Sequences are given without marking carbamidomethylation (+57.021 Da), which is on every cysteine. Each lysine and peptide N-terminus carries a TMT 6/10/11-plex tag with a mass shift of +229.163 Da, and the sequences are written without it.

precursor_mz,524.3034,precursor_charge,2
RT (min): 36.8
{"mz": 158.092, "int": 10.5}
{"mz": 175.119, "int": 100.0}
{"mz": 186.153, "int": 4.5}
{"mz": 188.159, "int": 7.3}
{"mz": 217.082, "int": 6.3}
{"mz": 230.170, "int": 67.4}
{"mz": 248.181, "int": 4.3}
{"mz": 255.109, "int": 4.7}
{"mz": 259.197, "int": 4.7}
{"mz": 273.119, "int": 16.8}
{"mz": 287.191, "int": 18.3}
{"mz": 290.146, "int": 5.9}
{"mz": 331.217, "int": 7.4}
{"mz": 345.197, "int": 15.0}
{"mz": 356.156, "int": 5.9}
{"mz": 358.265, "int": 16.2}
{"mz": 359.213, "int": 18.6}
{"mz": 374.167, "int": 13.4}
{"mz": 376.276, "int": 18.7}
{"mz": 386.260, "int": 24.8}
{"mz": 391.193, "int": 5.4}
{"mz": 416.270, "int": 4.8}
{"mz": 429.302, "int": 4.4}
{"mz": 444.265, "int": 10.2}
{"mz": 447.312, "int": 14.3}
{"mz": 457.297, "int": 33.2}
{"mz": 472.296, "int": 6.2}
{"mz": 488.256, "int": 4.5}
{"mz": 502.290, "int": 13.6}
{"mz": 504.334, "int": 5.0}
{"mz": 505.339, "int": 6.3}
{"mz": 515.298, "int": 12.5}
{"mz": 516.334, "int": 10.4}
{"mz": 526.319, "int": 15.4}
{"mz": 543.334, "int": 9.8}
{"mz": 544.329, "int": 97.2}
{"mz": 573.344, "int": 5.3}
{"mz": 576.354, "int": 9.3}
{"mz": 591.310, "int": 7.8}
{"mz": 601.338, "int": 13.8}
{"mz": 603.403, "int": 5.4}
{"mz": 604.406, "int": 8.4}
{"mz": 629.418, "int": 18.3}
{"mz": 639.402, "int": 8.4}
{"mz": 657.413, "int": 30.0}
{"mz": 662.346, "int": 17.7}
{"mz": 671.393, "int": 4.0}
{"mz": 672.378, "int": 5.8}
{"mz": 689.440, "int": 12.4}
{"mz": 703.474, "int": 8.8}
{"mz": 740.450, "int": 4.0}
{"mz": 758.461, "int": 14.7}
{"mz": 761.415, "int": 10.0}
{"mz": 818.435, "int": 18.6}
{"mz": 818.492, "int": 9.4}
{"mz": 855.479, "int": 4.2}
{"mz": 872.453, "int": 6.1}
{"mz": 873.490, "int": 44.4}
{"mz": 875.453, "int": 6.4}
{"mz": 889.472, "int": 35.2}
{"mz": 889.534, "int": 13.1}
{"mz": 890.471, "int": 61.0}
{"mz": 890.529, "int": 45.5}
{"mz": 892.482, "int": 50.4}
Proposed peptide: GVASITDR
Match confidence: 99%
Modified residues: only the fixed ones
Formula: C41[13C]4H79N12[15N]O15
From protein: Lactase/phlorizin hydrolase (Lct, F8VPT3)
Residues: 1709-1716
Measured neutral mass: 1046.592 Da
Order not shown by the fragments: none
Fragment matches: [(175.119, "y1"), (544.329, "b4"), (230.170, "cleaved tag"), (873.490, "b7"), (457.297, "b3"), (657.413, "b5"), (386.260, "b2"), (287.191, "b1"), (629.418, "a5"), (662.346, "y6"), (273.119, "y2-NH3"), (358.265, "a2"), (526.319, "b4-H2O"), (758.461, "b6"), (374.167, "y3-NH3"), (515.298, "p-H2O²⁺"), (158.092, "y1-NH3"), (516.334, "a4"), (761.415, "y7"), (639.402, "b5-H2O"), (591.310, "y5"), (217.082, "internal TD"), (290.146, "y2"), (391.193, "y3"), (259.197, "a1"), (429.302, "a3"), (855.479, "b7-H2O"), (740.450, "b6-H2O")]

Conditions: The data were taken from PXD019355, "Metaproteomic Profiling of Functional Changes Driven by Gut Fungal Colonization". The sample material stems from Mus musculus. Recorded for this sample: material: jejunal tissue. The digesting enzyme was trypsin. Instrument used: Orbitrap Fusion Lumos. Fragmentation used: HCD.